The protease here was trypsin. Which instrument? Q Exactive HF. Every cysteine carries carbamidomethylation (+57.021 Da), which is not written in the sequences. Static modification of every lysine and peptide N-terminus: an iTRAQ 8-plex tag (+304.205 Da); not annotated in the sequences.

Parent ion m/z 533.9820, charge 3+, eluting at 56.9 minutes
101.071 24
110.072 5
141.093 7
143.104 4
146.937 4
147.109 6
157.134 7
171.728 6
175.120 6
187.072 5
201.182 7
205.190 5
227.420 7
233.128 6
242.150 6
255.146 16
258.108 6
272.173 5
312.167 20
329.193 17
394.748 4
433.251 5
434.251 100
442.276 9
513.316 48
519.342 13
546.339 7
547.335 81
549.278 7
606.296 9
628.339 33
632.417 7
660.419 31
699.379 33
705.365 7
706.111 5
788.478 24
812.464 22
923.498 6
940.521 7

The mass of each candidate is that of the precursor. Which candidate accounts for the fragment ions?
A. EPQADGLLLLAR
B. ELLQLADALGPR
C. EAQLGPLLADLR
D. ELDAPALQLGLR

Answer: B
The b and y ion matches total 2 for A, 13 for B, 2 for C and 3 for D.

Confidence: secure
Ion assignments: 101.071 immonium Q, 175.120 y1, 187.072 internal-AD, 242.150 internal-LQ, 255.146 y2-NH3, 258.108 internal-ADA, 272.173 y2, 312.167 y3-NH3, 329.193 y3, 434.251 b1, 442.276 y4, 513.316 y5, 519.342 a2, 547.335 b2, 628.339 y6, 632.417 a3, 660.419 b3, 699.379 y7, 788.478 b4, 812.464 y8, 923.498 y9-NH3, 940.521 y9